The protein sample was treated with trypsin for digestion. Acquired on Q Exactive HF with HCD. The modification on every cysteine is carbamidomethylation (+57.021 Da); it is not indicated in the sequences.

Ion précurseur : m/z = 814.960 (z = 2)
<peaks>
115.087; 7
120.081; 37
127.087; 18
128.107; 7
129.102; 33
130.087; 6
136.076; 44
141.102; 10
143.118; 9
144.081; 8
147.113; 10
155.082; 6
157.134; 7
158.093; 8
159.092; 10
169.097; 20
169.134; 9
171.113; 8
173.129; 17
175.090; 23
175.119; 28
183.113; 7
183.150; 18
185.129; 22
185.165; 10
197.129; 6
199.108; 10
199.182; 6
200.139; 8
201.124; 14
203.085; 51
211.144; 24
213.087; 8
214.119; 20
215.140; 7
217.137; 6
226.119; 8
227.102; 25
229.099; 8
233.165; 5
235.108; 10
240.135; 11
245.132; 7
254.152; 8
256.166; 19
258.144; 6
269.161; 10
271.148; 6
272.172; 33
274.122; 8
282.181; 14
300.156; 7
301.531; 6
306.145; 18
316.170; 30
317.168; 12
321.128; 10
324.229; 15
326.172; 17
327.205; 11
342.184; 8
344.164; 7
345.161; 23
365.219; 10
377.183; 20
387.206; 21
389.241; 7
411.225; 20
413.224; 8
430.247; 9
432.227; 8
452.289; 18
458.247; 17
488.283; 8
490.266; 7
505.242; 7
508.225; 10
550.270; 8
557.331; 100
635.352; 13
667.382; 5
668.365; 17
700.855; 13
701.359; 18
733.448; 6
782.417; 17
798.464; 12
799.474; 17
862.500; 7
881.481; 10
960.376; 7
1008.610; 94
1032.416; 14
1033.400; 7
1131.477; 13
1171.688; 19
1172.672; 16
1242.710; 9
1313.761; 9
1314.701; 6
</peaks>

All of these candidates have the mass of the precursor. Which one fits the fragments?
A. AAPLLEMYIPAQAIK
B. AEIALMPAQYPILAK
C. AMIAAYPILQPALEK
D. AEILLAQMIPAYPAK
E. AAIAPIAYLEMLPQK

Option C. Count the b and y ions that match: 2 for A, 1 for B, 12 for C, 2 for D and 3 for E.

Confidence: 0.99
Peak labels:
mz,ion
147.113,y1 +K
389.241,y3 +LE
557.331,y5 +PA
798.464,y7 +LQ
1008.610,y9 +PI
1171.688,y10 +Y
1242.710,y11 +A
1313.761,y12 +A
203.085,b2 +AM
316.170,b3 +I
387.206,b4 +A
458.247,b5 +A
129.102,y1-H2O
130.087,y1-NH3
258.144,y2-H2O
667.382,y6-H2O
668.365,y6-NH3
175.090,a2
430.247,a5
256.166,internal IAA
282.181,internal PAL
306.145,internal AAY
324.229,internal PIL
411.225,internal PALE
452.289,internal PILQ
136.076,Y immonium